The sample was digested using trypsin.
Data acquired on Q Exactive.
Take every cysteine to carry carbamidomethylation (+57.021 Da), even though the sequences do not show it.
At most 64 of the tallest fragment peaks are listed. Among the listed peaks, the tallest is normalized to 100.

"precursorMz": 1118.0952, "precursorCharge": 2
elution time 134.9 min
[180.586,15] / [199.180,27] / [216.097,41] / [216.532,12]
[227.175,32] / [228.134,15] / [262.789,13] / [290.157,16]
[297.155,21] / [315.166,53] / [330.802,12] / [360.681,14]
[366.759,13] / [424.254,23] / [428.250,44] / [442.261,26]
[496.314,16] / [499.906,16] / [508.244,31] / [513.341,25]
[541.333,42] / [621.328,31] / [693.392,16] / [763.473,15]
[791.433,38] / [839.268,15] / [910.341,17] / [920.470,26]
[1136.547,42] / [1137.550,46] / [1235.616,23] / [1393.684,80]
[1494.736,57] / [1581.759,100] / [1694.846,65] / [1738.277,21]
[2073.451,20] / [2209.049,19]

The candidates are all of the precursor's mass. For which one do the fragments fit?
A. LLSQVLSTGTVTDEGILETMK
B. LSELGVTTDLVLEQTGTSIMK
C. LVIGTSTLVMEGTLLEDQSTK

A
Count of matched b and y ions: 13 for A, 0 for B and 0 for C.

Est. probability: 0.99
Matched peaks:
508.244 → y4+
621.328 → y5+
791.433 → y7+
920.470 → y8+
1136.547 → y10+
1235.616 → y11+
1393.684 → y13+
1494.736 → y14+
1581.759 → y15+
1694.846 → y16+
227.175 → b2+
442.261 → b4+
541.333 → b5+
424.254 → b4-H2O+
199.180 → a2+
513.341 → a5+
216.097 → int SQ
228.134 → int QV
297.155 → int SQV-H2O
315.166 → int SQV
428.250 → int LSQV
1137.550 → y10+ iso1